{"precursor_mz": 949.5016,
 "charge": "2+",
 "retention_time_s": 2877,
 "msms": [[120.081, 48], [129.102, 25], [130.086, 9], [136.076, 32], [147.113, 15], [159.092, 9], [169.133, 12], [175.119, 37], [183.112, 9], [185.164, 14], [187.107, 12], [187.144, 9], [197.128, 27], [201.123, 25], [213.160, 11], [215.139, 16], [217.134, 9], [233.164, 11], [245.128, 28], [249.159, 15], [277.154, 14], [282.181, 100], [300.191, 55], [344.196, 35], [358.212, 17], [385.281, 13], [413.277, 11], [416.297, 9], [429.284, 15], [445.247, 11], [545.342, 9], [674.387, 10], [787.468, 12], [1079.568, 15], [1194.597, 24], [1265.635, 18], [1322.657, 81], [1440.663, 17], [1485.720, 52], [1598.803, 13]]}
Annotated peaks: 136.076 is immonium Y, 175.119 is y1, 183.112 is b2-H2O, 185.164 is internal-VL-CO, 187.107 is internal-SV, 201.123 is b2, 213.160 is internal-VL, 249.159 is internal-LY-CO, 277.154 is internal-LY, 282.181 is b3-H2O, 300.191 is b3, 385.281 is a4, 413.277 is b4, 416.297 is y3, 545.342 is y4, 674.387 is y5, 787.468 is y6, 1079.568 is y8, 1194.597 is y9, 1265.635 is y10, 1322.657 is y11, 1485.720 is y12, 1598.803 is y13
Top hit: LSVLYGADEYLEELKR (0.99)
Modified residues: none
Formula: C86H136N20O28
Mass error: +2.8 ppm
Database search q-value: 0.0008
Stretches of unproven order: L1-S2, E9-Y10, L14-K15

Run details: The sample was taken from Prorocentrum donghaiense. Conditions of this sample: material: cells (field phytoplankton); setting: coastal sea, dinoflagellate bloom area; extract: tryptic peptides, high-pH reversed-phase fraction. The digest was prepared with trypsin. Instrument: Q Exactive HF; fragmentation: HCD.